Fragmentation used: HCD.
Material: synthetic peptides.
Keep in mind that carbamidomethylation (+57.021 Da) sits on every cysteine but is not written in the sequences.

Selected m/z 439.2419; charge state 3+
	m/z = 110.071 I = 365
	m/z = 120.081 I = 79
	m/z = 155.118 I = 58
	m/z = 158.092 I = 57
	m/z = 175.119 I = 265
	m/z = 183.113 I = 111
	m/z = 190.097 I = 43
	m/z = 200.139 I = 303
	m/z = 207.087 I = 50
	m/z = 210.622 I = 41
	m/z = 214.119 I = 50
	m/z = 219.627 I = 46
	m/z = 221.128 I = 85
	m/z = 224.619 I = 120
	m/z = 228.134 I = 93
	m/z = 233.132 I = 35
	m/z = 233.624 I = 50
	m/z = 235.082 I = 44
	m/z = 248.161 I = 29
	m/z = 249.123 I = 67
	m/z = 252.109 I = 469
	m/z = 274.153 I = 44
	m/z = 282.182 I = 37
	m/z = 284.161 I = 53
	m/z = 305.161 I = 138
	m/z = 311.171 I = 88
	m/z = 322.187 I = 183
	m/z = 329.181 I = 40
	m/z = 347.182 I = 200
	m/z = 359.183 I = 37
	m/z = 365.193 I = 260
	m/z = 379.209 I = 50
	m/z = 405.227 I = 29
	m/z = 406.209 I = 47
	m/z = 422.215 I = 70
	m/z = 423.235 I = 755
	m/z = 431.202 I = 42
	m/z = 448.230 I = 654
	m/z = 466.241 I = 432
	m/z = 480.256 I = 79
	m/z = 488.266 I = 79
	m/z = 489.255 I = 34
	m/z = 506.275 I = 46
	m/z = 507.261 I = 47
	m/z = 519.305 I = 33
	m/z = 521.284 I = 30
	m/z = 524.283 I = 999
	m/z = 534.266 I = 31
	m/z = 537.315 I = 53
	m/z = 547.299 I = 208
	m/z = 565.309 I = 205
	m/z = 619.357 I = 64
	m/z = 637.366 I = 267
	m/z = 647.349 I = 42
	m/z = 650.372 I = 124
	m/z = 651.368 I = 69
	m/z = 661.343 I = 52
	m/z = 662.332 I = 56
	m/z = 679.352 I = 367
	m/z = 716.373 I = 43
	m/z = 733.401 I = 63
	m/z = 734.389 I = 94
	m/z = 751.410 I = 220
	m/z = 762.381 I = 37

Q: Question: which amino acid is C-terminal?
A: Arginine, R.

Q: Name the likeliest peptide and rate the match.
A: HNLTVNLTTFR - near certain, 99%

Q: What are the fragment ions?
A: [(110.071, "imm H"), (120.081, "imm F"), (158.092, "y1-NH3"), (175.119, "y1"), (200.139, "int. NL-CO"), (214.119, "int. VN"), (221.128, "int. TF-CO"), (224.619, "b4-H2O²⁺"), (228.134, "int. NL"), (233.624, "b4²⁺"), (235.082, "b2-NH3"), (249.123, "int. TF"), (252.109, "b2"), (274.153, "b5-H2O²⁺"), (305.161, "y2-NH3"), (311.171, "int. NLT-H2O"), (322.187, "y2"), (329.181, "int. NLT"), (347.182, "b3-H2O"), (365.193, "b3"), (405.227, "y3-H2O"), (406.209, "y3-NH3"), (423.235, "y3"), (448.230, "b4-H2O"), (466.241, "b4"), (489.255, "b9-NH3²⁺"), (506.275, "y4-H2O"), (507.261, "y4-NH3"), (524.283, "y4"), (537.315, "a5"), (547.299, "b5-H2O"), (565.309, "b5"), (619.357, "y5-H2O"), (637.366, "y5"), (661.343, "b6-H2O"), (662.332, "b6-NH3"), (679.352, "b6"), (733.401, "y6-H2O"), (734.389, "y6-NH3"), (751.410, "y6")]

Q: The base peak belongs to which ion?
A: For m/z 524.283, the assignment is y4: the last 4 residues (TTFR), charge 1+.

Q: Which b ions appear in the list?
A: b2, b3, b4, b5 and b6.

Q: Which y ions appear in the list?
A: y1, y2, y3, y4, y5 and y6.

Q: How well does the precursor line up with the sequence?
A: The theoretical value, m/z 439.2421, yields a relative error of -0.4 ppm.